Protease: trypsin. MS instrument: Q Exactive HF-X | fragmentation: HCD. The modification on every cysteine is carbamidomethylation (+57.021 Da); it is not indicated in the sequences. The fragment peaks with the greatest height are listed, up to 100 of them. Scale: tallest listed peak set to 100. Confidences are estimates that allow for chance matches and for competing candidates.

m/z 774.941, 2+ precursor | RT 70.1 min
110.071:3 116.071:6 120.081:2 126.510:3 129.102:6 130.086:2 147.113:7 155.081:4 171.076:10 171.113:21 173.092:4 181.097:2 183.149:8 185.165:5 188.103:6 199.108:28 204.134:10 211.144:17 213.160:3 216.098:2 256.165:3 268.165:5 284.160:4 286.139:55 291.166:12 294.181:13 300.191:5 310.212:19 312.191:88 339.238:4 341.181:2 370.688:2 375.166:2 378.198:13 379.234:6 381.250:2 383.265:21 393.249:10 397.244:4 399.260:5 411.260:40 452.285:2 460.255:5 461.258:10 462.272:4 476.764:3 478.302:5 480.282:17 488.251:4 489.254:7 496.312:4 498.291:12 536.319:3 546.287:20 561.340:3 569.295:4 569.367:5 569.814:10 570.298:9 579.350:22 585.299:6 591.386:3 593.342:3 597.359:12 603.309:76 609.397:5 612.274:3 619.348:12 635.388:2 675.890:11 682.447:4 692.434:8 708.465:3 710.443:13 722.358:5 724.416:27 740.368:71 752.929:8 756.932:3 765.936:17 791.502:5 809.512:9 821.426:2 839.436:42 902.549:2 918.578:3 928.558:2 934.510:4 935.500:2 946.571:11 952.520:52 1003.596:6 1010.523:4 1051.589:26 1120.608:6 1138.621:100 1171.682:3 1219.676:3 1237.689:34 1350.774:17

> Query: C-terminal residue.
Lysine, K.

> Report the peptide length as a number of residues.
16 amino acid residues.

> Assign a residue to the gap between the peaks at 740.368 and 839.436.
Observed 99.068, residue mass 99.068, matched to valine (V).

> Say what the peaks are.
y(1) +K at 147.113; y(2) +G at 204.134; y(3) +S at 291.166; y(4) +S at 378.198; y(6) +PA at 546.287; y(7) +G at 603.309; y(8) +H at 740.368; y(8)(2+) at 370.688; y(9) +V at 839.436; y(10) +L at 952.520; y(10)(2+) at 476.764; y(11) +V at 1051.589; y(12) +S at 1138.621; y(12)(2+) at 569.814; y(13) +V at 1237.689; y(13)(2+) at 619.348; y(14) +L at 1350.774; y(14)(2+) at 675.890; y(15)(2+) +P at 724.416; b(2) +TP at 199.108; b(3) +L at 312.191; b(4) +V at 411.260; b(5) +S at 498.291; b(6) +V at 597.359; b(7) +L at 710.443; b(8) +V at 809.512; b(9) +H at 946.571; b(10) +G at 1003.596; b(12) +PA at 1171.682; y(1)-H2O at 129.102; y(1)-NH3 at 130.086; y(7)-H2O at 585.299; y(8)-H2O at 722.358; y(9)-H2O at 821.426; y(10)-H2O at 934.510; y(10)-NH3 at 935.500; y(12)-H2O at 1120.608; y(13)-H2O at 1219.676; b(2)-H2O at 181.097; b(3)-H2O at 294.181; b(4)-H2O at 393.249; b(5)-H2O at 480.282; b(6)-H2O at 579.350; b(7)-H2O at 692.434; b(8)-H2O at 791.502; b(9)-H2O at 928.558; a(2) at 171.113; a(4) at 383.265; a(6) at 569.367; a(7) at 682.447; a(9) at 918.578; precursor-H2O(2+) at 765.936; GP internal at 155.081; PL-CO internal at 183.149; LV-CO internal at 185.165; PL internal at 211.144; LV internal at 213.160; LVS internal at 300.191; PLV internal at 310.212; PLVS internal at 397.244; LVSV internal at 399.260; PLVSV internal at 496.312; PLVSVL internal at 609.397; imm. H at 110.071

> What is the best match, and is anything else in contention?
TPLVSVLVHGPASSGK
ID confidence: 99%
Could also be: none close

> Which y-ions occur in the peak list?
y1, y2, y3, y4, y6, y7, y8, y9, y10, y11, y12, y13, y14 and y15.

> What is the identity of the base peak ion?
Ion y(12) is the peak at m/z 1138.621: the last 12 residues (SVLVHGPASSGK), charge 1+.

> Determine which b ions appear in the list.
b2, b3, b4, b5, b6, b7, b8, b9, b10 and b12.